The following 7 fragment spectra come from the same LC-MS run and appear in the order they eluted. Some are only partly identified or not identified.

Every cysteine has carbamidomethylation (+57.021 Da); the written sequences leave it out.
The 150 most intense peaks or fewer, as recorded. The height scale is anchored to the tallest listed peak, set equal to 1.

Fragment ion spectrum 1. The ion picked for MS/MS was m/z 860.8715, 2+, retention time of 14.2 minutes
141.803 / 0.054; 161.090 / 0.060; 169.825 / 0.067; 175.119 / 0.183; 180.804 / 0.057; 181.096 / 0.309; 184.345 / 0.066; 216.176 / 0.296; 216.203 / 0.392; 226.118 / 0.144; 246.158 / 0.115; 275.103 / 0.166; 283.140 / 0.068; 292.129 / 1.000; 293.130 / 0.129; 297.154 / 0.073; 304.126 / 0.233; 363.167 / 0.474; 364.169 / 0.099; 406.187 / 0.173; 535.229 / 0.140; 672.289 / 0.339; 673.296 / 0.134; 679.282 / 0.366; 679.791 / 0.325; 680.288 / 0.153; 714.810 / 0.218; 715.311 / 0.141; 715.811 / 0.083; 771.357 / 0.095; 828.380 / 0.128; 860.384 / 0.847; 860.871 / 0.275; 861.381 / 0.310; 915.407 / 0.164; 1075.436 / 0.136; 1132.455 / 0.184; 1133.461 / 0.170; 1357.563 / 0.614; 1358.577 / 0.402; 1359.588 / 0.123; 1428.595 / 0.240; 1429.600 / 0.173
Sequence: YQAPQGCSGVHECAR at M+1 [0.99]
Interpreted peaks: [(175.119, "y1"), (226.118, "int. PQ"), (246.158, "y2"), (275.103, "b2-NH3"), (283.140, "int. PQG"), (292.129, "b2"), (293.130, "b2 iso1"), (297.154, "int. QAP"), (363.167, "b3"), (364.169, "b3 iso1"), (406.187, "y3"), (535.229, "y4"), (672.289, "y5"), (673.296, "y5 iso1"), (679.282, "y12++"), (714.810, "y13++"), (715.311, "y13++ iso1"), (715.811, "y13++ iso2"), (771.357, "y6"), (828.380, "y7"), (915.407, "y8"), (1075.436, "y9"), (1132.455, "y10"), (1133.461, "y10 iso1"), (1357.563, "y12"), (1358.577, "y12 iso1"), (1359.588, "y12 iso2"), (1428.595, "y13"), (1429.600, "y13 iso1")]

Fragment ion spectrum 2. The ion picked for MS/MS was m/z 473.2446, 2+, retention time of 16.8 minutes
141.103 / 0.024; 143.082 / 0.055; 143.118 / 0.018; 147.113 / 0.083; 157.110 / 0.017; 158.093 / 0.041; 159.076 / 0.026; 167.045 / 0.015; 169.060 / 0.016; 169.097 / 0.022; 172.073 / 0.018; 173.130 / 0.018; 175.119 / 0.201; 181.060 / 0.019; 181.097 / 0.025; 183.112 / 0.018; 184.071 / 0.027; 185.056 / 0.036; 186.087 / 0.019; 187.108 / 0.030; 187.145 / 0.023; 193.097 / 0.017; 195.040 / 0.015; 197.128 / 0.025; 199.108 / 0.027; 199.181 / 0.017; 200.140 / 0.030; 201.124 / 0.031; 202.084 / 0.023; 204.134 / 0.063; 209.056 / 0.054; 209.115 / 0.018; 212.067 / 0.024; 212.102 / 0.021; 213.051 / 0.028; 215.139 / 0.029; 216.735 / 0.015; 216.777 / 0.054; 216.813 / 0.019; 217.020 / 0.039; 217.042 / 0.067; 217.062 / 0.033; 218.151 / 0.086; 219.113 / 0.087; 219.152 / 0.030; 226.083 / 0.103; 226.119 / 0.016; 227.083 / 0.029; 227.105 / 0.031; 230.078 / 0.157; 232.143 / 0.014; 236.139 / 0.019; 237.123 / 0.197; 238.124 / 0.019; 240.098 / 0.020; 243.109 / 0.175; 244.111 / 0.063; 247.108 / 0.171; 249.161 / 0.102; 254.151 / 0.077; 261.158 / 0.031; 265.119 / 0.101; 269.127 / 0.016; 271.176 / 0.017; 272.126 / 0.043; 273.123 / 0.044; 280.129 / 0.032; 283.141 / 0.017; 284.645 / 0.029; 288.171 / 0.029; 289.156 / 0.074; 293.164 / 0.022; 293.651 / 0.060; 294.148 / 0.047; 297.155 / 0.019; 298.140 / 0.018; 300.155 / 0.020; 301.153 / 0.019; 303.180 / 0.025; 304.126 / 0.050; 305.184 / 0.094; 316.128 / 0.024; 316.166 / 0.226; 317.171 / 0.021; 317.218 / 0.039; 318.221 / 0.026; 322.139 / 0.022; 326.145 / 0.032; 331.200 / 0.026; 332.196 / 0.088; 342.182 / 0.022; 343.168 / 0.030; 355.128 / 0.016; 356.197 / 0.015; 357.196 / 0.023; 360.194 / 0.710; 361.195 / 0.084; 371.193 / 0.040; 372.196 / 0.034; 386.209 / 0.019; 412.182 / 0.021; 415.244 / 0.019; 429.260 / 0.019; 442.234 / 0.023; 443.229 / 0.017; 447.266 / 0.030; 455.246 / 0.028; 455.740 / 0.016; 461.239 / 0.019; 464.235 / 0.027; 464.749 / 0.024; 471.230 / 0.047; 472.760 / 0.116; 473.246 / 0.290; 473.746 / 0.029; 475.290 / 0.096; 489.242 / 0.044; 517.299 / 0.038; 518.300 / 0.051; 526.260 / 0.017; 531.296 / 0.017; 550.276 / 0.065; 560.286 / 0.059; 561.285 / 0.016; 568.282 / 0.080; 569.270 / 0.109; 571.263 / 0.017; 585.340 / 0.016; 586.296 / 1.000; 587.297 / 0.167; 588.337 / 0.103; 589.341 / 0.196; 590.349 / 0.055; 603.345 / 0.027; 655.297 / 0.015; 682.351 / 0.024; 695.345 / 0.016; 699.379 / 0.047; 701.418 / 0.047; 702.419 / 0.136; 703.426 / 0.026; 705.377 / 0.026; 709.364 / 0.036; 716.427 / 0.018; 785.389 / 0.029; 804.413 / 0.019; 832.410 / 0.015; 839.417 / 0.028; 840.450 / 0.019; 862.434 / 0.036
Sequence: T[Dehydrated]YIPEGQR [0.90]
Interpreted peaks: [(157.110, "y1-H2O"), (158.093, "y1-NH3"), (175.119, "y1"), (186.087, "int. GQ"), (199.108, "int. PE-CO"), (219.113, "a2"), (227.105, "int. PE"), (247.108, "b2"), (284.645, "y5-H2O++"), (293.651, "y5++"), (303.180, "y2"), (332.196, "a3"), (342.182, "b3-H2O"), (360.194, "b3"), (361.195, "b3 iso1"), (412.182, "int. PEGQ"), (464.235, "p-H2O++"), (471.230, "y4-H2O"), (473.246, "p++"), (473.746, "p++ iso1"), (489.242, "y4"), (568.282, "b5-H2O"), (569.270, "y5-NH3"), (682.351, "y6-NH3"), (699.379, "y6")]

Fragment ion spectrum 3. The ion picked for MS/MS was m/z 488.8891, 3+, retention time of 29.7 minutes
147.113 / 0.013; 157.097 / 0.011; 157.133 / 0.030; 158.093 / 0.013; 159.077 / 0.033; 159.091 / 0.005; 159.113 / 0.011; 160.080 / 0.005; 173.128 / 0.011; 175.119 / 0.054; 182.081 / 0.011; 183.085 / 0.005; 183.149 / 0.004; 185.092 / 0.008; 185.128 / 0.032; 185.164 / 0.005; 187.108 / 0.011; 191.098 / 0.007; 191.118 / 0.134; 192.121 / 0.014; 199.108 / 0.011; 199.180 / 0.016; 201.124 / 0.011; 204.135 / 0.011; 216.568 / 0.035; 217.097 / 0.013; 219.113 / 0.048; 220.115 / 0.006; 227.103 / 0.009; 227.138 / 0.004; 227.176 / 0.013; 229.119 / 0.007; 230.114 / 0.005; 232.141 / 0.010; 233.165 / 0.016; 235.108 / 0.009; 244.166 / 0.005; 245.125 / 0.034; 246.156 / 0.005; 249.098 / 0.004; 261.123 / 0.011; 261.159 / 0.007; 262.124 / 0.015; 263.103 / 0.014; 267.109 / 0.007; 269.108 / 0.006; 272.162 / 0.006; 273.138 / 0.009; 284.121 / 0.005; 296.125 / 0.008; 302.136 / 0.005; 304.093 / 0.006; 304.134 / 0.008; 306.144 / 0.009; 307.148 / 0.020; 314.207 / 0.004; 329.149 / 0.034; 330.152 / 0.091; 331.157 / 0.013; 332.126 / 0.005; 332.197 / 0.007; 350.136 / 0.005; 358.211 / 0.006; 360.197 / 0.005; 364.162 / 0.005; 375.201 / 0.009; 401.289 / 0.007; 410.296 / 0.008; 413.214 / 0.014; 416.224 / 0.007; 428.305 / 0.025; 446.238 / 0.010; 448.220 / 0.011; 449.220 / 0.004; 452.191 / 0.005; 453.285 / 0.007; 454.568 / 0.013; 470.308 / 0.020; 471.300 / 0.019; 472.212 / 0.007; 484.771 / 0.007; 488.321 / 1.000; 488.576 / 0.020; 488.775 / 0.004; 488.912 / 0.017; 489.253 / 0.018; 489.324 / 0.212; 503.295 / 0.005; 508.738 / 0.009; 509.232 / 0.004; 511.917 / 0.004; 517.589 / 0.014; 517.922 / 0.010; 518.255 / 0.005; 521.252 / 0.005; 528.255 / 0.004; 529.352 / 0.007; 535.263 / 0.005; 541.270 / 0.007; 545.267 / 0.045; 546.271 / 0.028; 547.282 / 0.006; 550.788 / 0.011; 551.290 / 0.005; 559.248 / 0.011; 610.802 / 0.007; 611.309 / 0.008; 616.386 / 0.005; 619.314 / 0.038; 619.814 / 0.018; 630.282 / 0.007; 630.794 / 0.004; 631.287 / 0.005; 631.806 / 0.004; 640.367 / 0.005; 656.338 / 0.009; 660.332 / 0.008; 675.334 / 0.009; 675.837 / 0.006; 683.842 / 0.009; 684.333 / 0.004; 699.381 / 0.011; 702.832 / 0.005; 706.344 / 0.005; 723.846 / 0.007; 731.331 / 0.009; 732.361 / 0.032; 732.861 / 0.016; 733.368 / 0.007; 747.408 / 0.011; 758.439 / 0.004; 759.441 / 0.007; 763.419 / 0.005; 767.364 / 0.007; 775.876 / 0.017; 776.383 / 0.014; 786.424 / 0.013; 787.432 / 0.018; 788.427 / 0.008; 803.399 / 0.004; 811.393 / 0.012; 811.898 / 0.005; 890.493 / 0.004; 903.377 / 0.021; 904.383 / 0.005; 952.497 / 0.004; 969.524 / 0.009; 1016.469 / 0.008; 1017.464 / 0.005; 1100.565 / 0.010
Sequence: FDSVLGDTASCHR [0.90]
Interpreted peaks: [(158.093, "y1-NH3"), (175.119, "y1"), (235.108, "a2"), (263.103, "b2"), (332.126, "b3-H2O"), (350.136, "b3"), (452.191, "y8++"), (472.212, "y3"), (508.738, "y9++"), (559.248, "y4"), (619.314, "b6"), (630.282, "y5"), (631.287, "y5 iso1"), (731.331, "y6"), (903.377, "y8"), (904.383, "y8 iso1"), (1016.469, "y9"), (1017.464, "y9 iso1")]

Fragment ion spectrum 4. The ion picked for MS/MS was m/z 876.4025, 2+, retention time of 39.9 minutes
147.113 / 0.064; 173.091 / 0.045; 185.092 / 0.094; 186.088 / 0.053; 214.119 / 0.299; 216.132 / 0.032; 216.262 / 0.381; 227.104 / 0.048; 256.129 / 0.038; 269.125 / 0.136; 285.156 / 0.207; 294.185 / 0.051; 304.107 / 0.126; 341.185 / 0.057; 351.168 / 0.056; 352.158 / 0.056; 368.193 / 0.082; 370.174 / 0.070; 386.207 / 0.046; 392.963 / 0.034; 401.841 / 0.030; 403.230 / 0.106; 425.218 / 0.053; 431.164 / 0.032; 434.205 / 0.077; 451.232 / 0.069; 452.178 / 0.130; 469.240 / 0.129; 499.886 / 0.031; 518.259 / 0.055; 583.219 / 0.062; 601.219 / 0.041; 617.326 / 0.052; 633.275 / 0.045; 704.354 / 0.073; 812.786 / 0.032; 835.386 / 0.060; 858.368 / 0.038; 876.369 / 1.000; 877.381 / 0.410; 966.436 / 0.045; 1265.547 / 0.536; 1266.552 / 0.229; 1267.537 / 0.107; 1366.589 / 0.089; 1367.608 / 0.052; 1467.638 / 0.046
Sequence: VNATTPSDMMSVN[Deamidated]GQAK [0.99]
Interpreted peaks: [(147.113, "y1"), (173.091, "int. AT"), (185.092, "int. PS"), (186.088, "int. NA"), (214.119, "b2"), (285.156, "b3"), (368.193, "b4-H2O"), (386.207, "b4"), (403.230, "y4"), (469.240, "b5-H2O"), (518.259, "y5"), (617.326, "y6"), (633.275, "y12++"), (704.354, "y7"), (835.386, "y8"), (966.436, "y9"), (1265.547, "y12"), (1266.552, "y12 iso1"), (1366.589, "y13"), (1467.638, "y14")]

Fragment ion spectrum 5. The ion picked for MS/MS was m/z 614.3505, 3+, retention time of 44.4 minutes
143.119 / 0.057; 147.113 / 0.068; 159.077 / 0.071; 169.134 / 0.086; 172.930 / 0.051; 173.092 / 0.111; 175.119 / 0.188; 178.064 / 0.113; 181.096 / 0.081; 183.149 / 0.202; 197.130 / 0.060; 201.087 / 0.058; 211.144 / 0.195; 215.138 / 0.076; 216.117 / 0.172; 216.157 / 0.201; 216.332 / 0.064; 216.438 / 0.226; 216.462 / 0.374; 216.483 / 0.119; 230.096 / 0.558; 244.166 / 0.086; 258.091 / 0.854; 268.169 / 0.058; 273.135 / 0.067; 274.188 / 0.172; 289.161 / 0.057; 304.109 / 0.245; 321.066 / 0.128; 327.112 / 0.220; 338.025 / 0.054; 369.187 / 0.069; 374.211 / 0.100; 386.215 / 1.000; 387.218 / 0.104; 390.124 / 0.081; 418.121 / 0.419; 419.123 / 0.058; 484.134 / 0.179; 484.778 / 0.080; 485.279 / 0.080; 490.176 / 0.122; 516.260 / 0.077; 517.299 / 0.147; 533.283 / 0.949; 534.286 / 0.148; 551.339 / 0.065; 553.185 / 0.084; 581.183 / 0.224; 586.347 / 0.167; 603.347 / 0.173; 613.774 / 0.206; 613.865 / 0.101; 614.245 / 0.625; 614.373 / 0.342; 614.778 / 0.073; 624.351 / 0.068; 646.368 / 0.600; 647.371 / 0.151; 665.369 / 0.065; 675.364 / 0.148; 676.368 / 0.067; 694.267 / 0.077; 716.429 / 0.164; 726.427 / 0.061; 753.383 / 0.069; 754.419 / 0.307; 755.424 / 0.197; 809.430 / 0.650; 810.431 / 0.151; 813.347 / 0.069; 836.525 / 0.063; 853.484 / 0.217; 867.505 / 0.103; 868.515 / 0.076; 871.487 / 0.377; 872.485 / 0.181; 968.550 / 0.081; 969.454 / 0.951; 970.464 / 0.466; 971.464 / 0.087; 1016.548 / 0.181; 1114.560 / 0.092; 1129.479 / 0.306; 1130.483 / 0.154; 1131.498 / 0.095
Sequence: RGLASPTAITPVASPVSSK at M+2 [0.75]
Interpreted peaks: [(147.113, "y1"), (484.778, "b10++"), (485.279, "b5"), (517.299, "y5"), (665.369, "b7-H2O"), (675.364, "y7"), (676.368, "y7 iso1"), (726.427, "a8"), (754.419, "b8"), (755.424, "b8 iso1"), (853.484, "y9-H2O"), (867.505, "b9"), (868.515, "b9 iso1"), (871.487, "y9"), (872.485, "y9 iso1"), (968.550, "b10")]

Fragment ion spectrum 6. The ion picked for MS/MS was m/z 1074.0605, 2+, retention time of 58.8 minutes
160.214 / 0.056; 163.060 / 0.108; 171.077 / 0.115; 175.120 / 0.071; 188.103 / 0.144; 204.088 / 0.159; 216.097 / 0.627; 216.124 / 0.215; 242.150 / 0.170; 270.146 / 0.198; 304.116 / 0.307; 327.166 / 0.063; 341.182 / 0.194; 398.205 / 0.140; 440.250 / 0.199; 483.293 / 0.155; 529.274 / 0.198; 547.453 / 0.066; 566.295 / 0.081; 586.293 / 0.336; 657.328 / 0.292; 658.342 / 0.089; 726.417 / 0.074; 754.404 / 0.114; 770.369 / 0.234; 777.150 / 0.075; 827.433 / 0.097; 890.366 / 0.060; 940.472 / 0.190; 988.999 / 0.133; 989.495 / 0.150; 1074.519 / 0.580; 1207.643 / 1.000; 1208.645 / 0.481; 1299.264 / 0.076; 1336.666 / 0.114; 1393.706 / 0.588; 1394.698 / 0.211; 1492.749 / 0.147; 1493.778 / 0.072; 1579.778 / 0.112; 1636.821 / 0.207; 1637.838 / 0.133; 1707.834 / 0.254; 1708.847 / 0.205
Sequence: GLP[Oxidation]GVAGSVGEP[Oxidation]GPLGIAGP[Oxidation]P[Oxidation]GAR [0.70]
Interpreted peaks: [(171.077, "int. P[Oxidation]G"), (175.120, "y1"), (216.097, "int. AGS"), (242.150, "int. GIA"), (270.146, "int. P[Oxidation]GV"), (341.182, "b4"), (398.205, "int. P[Oxidation]GVAG"), (440.250, "b5"), (529.274, "y5"), (586.293, "y6"), (657.328, "y7"), (754.404, "b9"), (827.433, "y9"), (940.472, "b11"), (988.999, "y22++"), (989.495, "y22++ iso1"), (1207.643, "y13"), (1208.645, "y13 iso1"), (1336.666, "y14"), (1393.706, "y15"), (1394.698, "y15 iso1"), (1492.749, "y16"), (1579.778, "y17"), (1636.821, "y18"), (1637.838, "y18 iso1"), (1707.834, "y19"), (1708.847, "y19 iso1")]

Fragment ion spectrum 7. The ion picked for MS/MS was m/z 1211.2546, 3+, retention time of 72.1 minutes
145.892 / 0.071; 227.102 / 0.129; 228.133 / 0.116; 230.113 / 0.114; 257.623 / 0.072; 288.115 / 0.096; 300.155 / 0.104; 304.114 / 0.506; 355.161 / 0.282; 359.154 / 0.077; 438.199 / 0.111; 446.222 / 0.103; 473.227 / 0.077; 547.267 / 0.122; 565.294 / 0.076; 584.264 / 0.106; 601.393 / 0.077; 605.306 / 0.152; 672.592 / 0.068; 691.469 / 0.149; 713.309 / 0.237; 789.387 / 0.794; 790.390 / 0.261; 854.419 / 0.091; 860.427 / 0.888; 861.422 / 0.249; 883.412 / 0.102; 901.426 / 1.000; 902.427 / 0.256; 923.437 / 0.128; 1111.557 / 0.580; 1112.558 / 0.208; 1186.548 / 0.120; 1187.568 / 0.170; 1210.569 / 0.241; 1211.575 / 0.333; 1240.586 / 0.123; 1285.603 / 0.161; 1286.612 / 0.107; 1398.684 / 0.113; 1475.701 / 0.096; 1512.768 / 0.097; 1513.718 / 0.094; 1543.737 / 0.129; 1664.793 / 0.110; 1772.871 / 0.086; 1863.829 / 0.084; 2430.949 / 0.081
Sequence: VGGNKPAGGDFGEVLNSTASASATTTEPLPEQTQEGL at M+1 [0.85]
Interpreted peaks: [(230.113, "int. ASA"), (300.155, "y3-H2O"), (355.161, "int. PEQ"), (359.154, "int. EQT"), (446.222, "y4"), (547.267, "y5"), (565.294, "int. PLPEQ"), (584.264, "int. PEQTQ"), (713.309, "int. PEQTQE"), (883.412, "y8-H2O"), (901.426, "y8"), (902.427, "y8 iso1"), (1111.557, "y10"), (1112.558, "y10 iso1"), (1186.548, "b13"), (1187.568, "b26-NH3++"), (1240.586, "y11"), (1285.603, "b14"), (1286.612, "b14 iso1"), (1398.684, "b15"), (1512.768, "b16"), (1543.737, "y14"), (1772.871, "y17")]

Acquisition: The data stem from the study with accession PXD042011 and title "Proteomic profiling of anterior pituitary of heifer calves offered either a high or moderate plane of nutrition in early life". organism=Bos taurus. Conditions of this sample: material: anterior pituitary; treatment: high plane of nutrition; time: 21 weeks of age. The digestion used trypsin. The fragmentation method was HCD, and the measurements were made on Q Exactive HF.